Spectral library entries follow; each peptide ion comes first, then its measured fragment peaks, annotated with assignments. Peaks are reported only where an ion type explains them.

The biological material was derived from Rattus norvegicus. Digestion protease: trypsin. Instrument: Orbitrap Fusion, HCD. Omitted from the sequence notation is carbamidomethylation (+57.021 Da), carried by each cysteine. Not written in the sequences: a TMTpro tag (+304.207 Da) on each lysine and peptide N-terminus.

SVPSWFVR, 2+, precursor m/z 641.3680
120.08 64 immonium F
158.09 28 y1-NH3
159.09 84 immonium W
175.12 100 y1
257.16 18 y2-NH3
274.19 10 y2
305.21 34 tag ion
353.16 35 internal PSW-H2O
364.25 8 a1
371.17 31 internal PSW
392.25 64 b1
404.23 17 y3-NH3
421.26 12 y3
463.32 17 a2
473.30 16 b2-H2O
491.31 71 b2
518.24 38 internal PSWF
590.31 9 y4-NH3
607.34 11 y4
617.31 18 internal PSWFV
657.39 20 b4-H2O
675.40 42 b4
774.39 26 y6-NH3
791.42 40 y6
833.48 13 a5
843.47 9 b5-H2O
861.48 19 b5
890.49 11 y7
Estimated probability: 0.99

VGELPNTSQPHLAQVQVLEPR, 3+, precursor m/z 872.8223
175.12 19 y1
207.12 18 internal PH-CO
212.10 22 internal PN
216.10 6 internal NT
226.12 6 internal QP
235.12 52 internal PH
251.15 5 internal HL
255.14 11 y2-NH3
272.17 86 y2
295.14 9 internal PNT-H2O
305.21 15 tag ion
313.15 13 internal PNT
348.20 9 internal PHL
376.29 13 a1
401.21 6 y3
404.28 32 b1
461.30 11 b2
514.30 7 y4
547.30 6 internal PHLAQ
562.35 8 a3
590.35 72 b3
613.37 6 y5
675.44 13 a4
703.43 100 b4
741.42 10 y6
840.49 16 y7
914.52 9 b6
968.55 15 y8
1039.59 53 y9
1084.59 5 b8-H2O
1152.67 35 y10
1230.66 12 b9
1289.73 9 y11
1386.78 33 y12
1914.01 5 y17
Estimated probability: 0.99

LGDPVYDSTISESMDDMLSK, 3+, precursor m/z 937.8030
136.08 44 immonium Y
169.13 6 internal PV-CO
171.08 7 internal ST-H2O
189.09 4 internal ST
191.08 7 internal SM-CO
197.13 4 internal PV
199.07 4 internal SE-H2O
201.12 3 internal IS
203.07 2 internal DS
217.08 6 internal SE
219.08 8 internal SM
247.07 5 internal MD
251.10 5 internal YD-CO
279.10 18 internal YD
286.10 9 internal DST-H2O
304.11 6 internal DST
305.21 10 tag ion
334.11 5 internal SMD
362.10 7 internal MDD
390.30 4 a1
418.30 16 b1
449.13 6 internal SMDD
451.32 57 y1
475.22 11 internal DPVY
475.32 7 b2
520.34 3 y2-H2O
538.35 88 y2
590.35 100 b3
651.44 24 y3
687.40 18 b4
758.47 10 a5
782.48 8 y4
786.47 86 b5
897.50 5 y5
949.53 11 b6
1012.53 6 y6
1064.56 10 b7
1143.57 2 y7
1234.63 10 b9-H2O
Estimated probability: 0.99